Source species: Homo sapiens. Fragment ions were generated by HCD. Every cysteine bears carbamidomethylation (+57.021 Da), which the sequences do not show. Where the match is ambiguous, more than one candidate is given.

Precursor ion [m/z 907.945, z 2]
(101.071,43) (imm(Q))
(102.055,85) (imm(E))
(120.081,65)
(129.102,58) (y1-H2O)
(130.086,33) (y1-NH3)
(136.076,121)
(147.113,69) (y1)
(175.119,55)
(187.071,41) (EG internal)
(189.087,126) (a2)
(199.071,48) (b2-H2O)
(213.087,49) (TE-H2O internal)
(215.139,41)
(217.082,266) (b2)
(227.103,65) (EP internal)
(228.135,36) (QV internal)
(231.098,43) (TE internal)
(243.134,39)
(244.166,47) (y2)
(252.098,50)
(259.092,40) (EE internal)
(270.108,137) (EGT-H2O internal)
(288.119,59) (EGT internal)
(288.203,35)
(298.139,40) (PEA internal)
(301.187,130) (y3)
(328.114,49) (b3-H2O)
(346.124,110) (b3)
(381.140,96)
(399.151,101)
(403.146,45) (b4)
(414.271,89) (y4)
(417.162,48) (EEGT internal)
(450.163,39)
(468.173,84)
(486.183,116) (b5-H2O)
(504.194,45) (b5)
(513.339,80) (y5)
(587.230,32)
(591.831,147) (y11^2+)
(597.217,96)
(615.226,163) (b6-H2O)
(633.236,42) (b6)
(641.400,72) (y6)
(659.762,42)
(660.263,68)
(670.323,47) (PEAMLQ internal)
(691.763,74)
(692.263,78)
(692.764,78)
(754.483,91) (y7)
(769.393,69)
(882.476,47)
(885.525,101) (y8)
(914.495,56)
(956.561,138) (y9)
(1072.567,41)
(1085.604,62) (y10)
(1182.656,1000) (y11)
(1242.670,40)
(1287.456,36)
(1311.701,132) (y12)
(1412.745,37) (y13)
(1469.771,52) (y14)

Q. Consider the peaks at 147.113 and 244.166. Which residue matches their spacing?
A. The residue matching the gap of 97.053 is proline (P), residue mass 97.053.

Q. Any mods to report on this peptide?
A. No.

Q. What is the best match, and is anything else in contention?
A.
- SEEGTEPEAMLQVLGPK (99%)